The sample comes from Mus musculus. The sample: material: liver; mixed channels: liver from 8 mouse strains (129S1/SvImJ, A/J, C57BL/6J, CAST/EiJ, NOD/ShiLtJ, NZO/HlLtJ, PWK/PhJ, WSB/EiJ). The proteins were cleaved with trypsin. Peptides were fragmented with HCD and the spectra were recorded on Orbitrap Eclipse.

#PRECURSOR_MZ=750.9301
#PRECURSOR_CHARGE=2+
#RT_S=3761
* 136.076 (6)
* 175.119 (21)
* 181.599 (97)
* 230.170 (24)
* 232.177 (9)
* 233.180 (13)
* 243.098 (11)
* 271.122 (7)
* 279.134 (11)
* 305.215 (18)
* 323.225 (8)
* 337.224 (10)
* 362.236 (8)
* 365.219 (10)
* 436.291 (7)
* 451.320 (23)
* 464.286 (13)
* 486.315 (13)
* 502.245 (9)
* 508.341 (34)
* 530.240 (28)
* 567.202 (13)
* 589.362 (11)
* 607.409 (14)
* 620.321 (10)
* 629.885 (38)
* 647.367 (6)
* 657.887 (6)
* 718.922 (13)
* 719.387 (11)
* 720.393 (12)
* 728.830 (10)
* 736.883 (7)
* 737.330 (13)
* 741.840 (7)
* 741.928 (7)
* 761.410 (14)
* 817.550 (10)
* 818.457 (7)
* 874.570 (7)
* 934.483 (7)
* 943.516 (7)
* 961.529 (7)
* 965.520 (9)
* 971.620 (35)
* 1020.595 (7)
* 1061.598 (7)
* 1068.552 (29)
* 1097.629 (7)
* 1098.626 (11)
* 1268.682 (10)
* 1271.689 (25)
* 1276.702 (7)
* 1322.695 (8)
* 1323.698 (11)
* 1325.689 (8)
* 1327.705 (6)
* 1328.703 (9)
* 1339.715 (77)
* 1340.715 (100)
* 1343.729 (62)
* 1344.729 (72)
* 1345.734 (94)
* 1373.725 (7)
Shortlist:
- (ac)-AEMRPGPLVGK(tmtpro) [99%]
PTMs: acetylation on the N-terminus and a TMTpro tag on K11
Molecular formula: C60[13C]7H114N16[15N]2O18S
Bonds covered: 7 of 10
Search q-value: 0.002
From protein: Alpha-tocopherol transfer protein (Ttpa, Q8BWP5)
Position in protein: 2-12
Taxon: Mus musculus
Peaks accounted for: 243.10 = b2; 305.22 = tag ion; 451.32 = y1; 486.32 = y7 2+; 502.25 = a4; 508.34 = y2; 530.24 = b4; 607.41 = y3; 629.89 = y9 2+; 741.93 = precursor-H2O 2+; 817.55 = y5; 874.57 = y6; 971.62 = y7